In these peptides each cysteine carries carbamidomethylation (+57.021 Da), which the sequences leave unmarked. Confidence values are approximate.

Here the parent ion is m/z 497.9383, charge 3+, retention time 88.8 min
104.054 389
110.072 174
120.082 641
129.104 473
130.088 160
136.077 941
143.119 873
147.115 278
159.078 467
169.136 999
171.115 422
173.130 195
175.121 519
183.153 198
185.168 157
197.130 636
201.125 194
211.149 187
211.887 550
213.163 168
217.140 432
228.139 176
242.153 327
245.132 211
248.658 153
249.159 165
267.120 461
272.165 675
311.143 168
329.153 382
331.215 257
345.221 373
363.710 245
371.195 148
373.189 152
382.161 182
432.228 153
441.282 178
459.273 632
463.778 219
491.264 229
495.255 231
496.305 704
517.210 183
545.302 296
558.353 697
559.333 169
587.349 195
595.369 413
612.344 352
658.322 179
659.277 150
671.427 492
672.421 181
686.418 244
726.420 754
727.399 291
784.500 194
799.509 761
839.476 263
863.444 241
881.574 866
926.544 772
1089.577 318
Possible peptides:
#1 TGLMYSIMVHALR, 0.99
Mods: none
Molecular formula: C66H110N18O17S2
Calculated mass: 1490.7738 Da
Mass error: +12.9 ppm
Intensity explained: 31%
Bond coverage: 9 of 12
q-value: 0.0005
Protein match: DNA-dependent protein kinase catalytic subunit (PRKDC, P78527)
Species: Homo sapiens
Precursor neutral mass: 1490.793 Da
Residues whose order the peaks leave open: T1-G2, H10-L12
Explained peaks:
104.054 389 imm. M
110.072 174 imm. H
120.082 641 unassigned
129.104 473 unassigned
130.088 160 unassigned
136.077 941 imm. Y
143.119 873 unassigned
147.115 278 unassigned
159.078 467 b2
169.136 999 unassigned
171.115 422 unassigned
173.130 195 unassigned
175.121 519 y1
183.153 198 unassigned
185.168 157 unassigned
197.130 636 unassigned
201.125 194 unassigned
211.149 187 unassigned
211.887 550 unassigned
213.163 168 unassigned
217.140 432 unassigned
228.139 176 unassigned
242.153 327 unassigned
245.132 211 unassigned
248.658 153 y4^2+
249.159 165 unassigned
267.120 461 unassigned
272.165 675 b3
311.143 168 unassigned
329.153 382 unassigned
331.215 257 unassigned
345.221 373 unassigned
363.710 245 y6^2+
371.195 148 unassigned
373.189 152 unassigned
382.161 182 unassigned
432.228 153 unassigned
441.282 178 unassigned
459.273 632 unassigned
463.778 219 y8^2+
491.264 229 unassigned
495.255 231 unassigned
496.305 704 y4
517.210 183 unassigned
545.302 296 y9^2+
558.353 697 unassigned
559.333 169 unassigned
587.349 195 unassigned
595.369 413 y5
612.344 352 unassigned
658.322 179 unassigned
659.277 150 unassigned
671.427 492 unassigned
672.421 181 unassigned
686.418 244 unassigned
726.420 754 y6
727.399 291 unassigned
784.500 194 unassigned
799.509 761 unassigned
839.476 263 y7
863.444 241 unassigned
881.574 866 unassigned
926.544 772 y8
1089.577 318 y9

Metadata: The sample was taken from Homo sapiens. The sample: strain: HK-2; material: cells. Digestion protease: trypsin. Instrument: Q Exactive, HCD.